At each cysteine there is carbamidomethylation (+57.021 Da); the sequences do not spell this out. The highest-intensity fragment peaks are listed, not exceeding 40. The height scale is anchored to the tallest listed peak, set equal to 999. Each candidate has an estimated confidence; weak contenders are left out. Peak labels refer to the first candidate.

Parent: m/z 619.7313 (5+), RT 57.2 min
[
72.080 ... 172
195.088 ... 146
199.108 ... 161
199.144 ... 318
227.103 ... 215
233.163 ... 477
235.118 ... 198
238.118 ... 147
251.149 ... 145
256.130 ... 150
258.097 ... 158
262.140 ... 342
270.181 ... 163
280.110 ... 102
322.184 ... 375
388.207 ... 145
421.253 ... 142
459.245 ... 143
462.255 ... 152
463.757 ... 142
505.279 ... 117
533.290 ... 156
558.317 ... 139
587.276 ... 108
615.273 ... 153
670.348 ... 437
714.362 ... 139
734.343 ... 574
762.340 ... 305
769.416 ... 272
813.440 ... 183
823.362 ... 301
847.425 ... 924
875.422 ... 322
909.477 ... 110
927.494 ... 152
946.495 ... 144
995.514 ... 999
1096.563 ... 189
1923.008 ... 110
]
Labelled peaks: y2 +DK = 262.140, y4 +SL = 462.255, y5 +A = 533.290, y6 +H = 670.348, y7 +V = 769.416, y9 +PE = 995.514, y10 +T = 1096.563, y18 = 1923.008, b5 = 615.273, b6 +F = 762.340, b7 +L = 875.422, a2 = 233.163, a5 = 587.276, a6 = 734.343, a7 = 847.425, internal GH = 195.088, internal TP = 199.108, internal VV = 199.144, internal PE = 227.103, internal HP = 235.118, internal PSA-H2O = 238.118, internal IH = 251.149, internal PSA = 256.130, internal VVA = 270.181, internal AIH = 322.184, internal IHH = 388.207, internal VAIH = 421.253, internal AIHH = 459.245, immonium V = 72.080
Potential peptides:
1. FLGHCFLVVVAIHHPSALTPEVHASLDK, probability 90%
Modified residues: only the fixed ones | Theoretical neutral mass: 3093.6222 Da | Precursor mass error: -0.7 ppm | Share of listed intensity explained: 83% | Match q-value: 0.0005 | Order not fixed by the main ion series: F1-C5, A11-L18, P20-E21, S25-L26, D27-K28

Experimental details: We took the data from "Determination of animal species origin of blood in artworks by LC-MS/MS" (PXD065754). Sample conditions: extract: tryptic peptide digest. Protease used: trypsin. The instrument was timsTOF HT.